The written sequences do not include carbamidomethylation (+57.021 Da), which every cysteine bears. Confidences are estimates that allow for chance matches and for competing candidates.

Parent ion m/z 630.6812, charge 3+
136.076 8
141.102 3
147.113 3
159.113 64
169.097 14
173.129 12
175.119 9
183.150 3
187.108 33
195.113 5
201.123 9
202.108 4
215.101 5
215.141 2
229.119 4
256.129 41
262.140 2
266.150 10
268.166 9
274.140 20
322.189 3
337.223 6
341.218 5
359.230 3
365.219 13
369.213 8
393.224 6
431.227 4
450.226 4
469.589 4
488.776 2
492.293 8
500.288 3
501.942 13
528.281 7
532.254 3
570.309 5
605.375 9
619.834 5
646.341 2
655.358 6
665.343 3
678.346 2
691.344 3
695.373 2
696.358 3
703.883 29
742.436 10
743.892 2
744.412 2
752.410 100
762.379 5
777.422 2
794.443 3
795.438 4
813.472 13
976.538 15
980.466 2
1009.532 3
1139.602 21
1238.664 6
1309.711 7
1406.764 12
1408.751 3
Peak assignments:
- y13 2+, 752.410
- a2, 159.113
- b3-H2O, 256.129
- b2, 187.108
- y12 2+, 703.883
- y9, 1139.602
- b3, 274.140
- y8, 976.538
- b2-H2O, 169.097
- y7, 813.472
- int. PPAV, 365.219
- int. SI-CO, 173.129
- y12, 1406.764
- y6, 742.436
- int. PPA, 266.150
- int. PAV, 268.166
- int. SI, 201.123
- y1, 175.119
- y5, 605.375
- y4, 492.293
- imm. Y, 136.076
- b4-H2O, 369.213
- int. PPAVY, 528.281
- y11, 1309.711
- y11 2+, 655.358
- y3, 393.224
- y10, 1238.664
- y10 2+, 619.834
- int. PP, 195.113
- y9 2+, 570.309
- int. PAVY, 431.227
- int. PPAVYY, 691.344
- y2, 322.189
- y13-NH3 2+, 743.892
- y8 2+, 488.776
- y12-NH3 2+, 695.373
Candidates, best first: {"SVSIPPAVYYAHLVAFR": "confident, 99%"}
Mods: none
Elemental formula: C91H136N22O22
Protein's organism: Ectocarpus siliculosus
Observed mass: 1889.022 Da
Residues whose order the peaks leave open: S1-V2

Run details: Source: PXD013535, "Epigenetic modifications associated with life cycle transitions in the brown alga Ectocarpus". The sample derives from Ectocarpus siliculosus. Conditions of this sample: strain: Ec32; material: histones from isolated nuclei; extract: acid-extracted histones, SDS-PAGE gel band, protease digest. Protein digestion was performed with trypsin. The mass spectrometer used was Q Exactive HF-X, with HCD as the fragmentation method.